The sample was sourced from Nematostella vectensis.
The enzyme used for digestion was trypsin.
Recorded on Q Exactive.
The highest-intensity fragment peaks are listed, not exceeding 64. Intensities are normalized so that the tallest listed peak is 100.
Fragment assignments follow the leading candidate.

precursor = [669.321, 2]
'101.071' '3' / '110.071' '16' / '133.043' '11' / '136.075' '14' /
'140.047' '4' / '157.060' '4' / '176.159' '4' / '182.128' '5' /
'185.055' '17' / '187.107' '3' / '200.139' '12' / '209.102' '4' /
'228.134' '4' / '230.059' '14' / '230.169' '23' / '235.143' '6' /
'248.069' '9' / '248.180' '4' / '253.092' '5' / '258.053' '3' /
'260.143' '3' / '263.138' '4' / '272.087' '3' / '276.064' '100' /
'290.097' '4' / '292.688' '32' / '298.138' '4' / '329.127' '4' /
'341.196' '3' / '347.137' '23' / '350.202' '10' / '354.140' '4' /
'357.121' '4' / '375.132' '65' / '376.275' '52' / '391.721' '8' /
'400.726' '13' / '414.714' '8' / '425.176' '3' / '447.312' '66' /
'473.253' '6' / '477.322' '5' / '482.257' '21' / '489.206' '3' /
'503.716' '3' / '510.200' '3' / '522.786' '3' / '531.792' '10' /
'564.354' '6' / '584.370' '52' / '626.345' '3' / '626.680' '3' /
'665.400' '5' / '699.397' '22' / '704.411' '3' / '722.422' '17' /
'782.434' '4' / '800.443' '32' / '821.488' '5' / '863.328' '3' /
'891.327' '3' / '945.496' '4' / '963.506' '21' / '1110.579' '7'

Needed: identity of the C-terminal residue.
K, that is, lysine.

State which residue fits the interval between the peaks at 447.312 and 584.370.
That is a gap of 137.058, so it matches histidine (H) (residue mass 137.059).

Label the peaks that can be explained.
376.275: y1; 447.312: y2; 584.370: y3; 699.397: y4; 350.202: y4²⁺; 800.443: y5; 400.726: y5²⁺; 963.506: y6; 482.257: y6²⁺; 531.792: y7²⁺; 276.064: b2; 375.132: b3; 891.327: b7; 341.196: y4-H2O²⁺; 782.434: y5-H2O; 391.721: y5-H2O²⁺; 945.496: y6-H2O; 473.253: y6-H2O²⁺; 522.786: y7-H2O²⁺; 258.053: b2-H2O; 357.121: b3-H2O; 133.043: a1; 248.069: a2; 347.137: a3; 863.328: a7; 209.102: int HA; 235.143: int VY-CO; 253.092: int DH; 263.138: int VY; 354.140: int TDH; 425.176: int TDHA; 110.071: imm H; 136.075: imm Y; 230.169: whole tag

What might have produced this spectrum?
* C[Carbamidomethyl]DVYTDHAK[TMT6plex] (0.99)

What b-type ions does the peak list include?
b2, b3 and b7.

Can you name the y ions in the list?
y1, y2, y3, y4, y5, y6 and y7.

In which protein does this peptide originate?
Actin-interacting protein 1 (NEMVEDRAFT_v1g164461, A7RZB4), residues 51 to 59.